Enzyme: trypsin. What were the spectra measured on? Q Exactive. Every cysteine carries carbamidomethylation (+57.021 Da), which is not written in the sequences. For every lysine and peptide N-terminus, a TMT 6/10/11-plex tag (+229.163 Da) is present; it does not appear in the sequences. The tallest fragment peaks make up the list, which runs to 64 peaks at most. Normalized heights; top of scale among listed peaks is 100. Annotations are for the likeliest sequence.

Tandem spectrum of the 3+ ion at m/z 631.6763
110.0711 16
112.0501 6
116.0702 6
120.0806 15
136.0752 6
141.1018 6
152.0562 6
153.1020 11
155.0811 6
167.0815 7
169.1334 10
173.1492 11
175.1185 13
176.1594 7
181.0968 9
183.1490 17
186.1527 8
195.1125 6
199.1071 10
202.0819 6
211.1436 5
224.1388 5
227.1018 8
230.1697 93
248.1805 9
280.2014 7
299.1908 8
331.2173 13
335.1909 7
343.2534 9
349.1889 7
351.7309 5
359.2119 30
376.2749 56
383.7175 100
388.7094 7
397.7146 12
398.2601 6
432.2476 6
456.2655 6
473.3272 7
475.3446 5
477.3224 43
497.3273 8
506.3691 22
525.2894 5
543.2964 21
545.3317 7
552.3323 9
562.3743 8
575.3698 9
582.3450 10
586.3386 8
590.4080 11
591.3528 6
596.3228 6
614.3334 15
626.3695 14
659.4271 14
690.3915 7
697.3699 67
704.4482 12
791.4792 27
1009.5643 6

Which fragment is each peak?
cleaved tag at 230.1697, a1 at 331.2173, b1 at 359.2119, y1 at 376.2749, b2 at 456.2655, y2 at 477.3224, b3-H2O at 525.2894, b3 at 543.2964, a4 at 586.3386, y3 at 590.4080, y9-H3PO4^2 at 591.3528, b4-H2O at 596.3228, b4 at 614.3334, b5-H3PO4 at 697.3699, y4 at 704.4482, y5 at 791.4792

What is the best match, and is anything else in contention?
EPSAT(+79.97)PPISNLTK - 99%

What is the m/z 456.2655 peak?
m/z 456.2655 is due to b2, that is, the first 2 residues (EP), charge 1+.

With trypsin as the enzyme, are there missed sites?
Count: 0.

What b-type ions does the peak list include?
b1, b2, b3 and b4.